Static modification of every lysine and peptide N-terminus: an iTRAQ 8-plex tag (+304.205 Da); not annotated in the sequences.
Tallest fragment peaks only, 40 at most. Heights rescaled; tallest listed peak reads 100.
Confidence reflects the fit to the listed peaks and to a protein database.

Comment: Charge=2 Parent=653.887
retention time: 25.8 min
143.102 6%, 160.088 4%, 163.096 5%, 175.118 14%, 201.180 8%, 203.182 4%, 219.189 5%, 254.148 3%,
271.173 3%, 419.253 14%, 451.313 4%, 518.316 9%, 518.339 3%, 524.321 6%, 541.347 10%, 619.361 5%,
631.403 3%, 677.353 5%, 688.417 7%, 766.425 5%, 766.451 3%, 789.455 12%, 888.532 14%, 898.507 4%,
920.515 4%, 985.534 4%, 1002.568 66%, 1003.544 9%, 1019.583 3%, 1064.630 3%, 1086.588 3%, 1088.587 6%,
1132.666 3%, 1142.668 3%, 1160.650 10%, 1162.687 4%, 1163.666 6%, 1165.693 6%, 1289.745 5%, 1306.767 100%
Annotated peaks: [(175.118, "y1"), (254.148, "int. PGV"), (271.173, "y5++"), (419.253, "b1"), (518.316, "b2"), (524.321, "y5-NH3"), (541.347, "y5"), (619.361, "b3"), (688.417, "y6"), (766.451, "b4"), (789.455, "y7"), (888.532, "y8"), (920.515, "b6"), (1002.568, "b7-NH3"), (1019.583, "b7"), (1132.666, "b8")]
Leading candidate: NVTFPGVIR
Assignment confidence: secure, 99%
Mods: only the fixed ones
Monoisotopic mass: 1305.7712 Da
Intensity explained: 45%
Bonds covered: 7 of 8
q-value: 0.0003
Neutral mass: 1305.759 Da

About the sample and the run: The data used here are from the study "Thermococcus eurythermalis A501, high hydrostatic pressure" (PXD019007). Sample species: Thermococcus eurythermalis. The proteins underwent trypsin digestion. The mass spectrometer was TripleTOF 5600.